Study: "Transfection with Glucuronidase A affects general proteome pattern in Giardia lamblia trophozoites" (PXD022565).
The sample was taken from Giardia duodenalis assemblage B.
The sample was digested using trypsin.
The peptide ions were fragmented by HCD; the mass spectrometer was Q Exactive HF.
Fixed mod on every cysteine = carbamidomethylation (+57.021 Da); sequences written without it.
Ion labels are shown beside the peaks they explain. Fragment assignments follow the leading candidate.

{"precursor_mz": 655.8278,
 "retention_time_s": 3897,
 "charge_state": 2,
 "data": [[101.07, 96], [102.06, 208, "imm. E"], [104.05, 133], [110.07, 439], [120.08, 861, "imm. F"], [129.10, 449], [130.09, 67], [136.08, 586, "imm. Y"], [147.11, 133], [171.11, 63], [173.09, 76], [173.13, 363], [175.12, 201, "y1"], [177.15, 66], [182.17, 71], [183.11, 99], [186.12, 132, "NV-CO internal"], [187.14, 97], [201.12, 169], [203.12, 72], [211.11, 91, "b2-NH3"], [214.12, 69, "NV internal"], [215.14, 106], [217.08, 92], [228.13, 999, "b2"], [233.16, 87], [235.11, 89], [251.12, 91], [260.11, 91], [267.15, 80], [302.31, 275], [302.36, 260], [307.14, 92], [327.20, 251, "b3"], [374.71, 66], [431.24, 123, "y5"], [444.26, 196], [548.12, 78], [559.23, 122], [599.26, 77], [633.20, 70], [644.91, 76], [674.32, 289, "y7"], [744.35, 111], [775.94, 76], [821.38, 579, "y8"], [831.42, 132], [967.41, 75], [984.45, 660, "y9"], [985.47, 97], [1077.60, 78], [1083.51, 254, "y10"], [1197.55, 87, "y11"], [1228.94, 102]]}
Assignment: INVYFNEAAGGR (confident, 99%)
Elemental formula: C58H87N17O18
Calculated monoisotopic mass: 1309.6415 Da
Cleavages seen: 7 of 11
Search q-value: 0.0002
Source protein: Tubulin beta chain (QR46_4886, A0A132NM57)
Taxon: Giardia duodenalis
Precursor neutral mass: 1309.641 Da
Residues the ladder does not order: N6-E7, A8-G11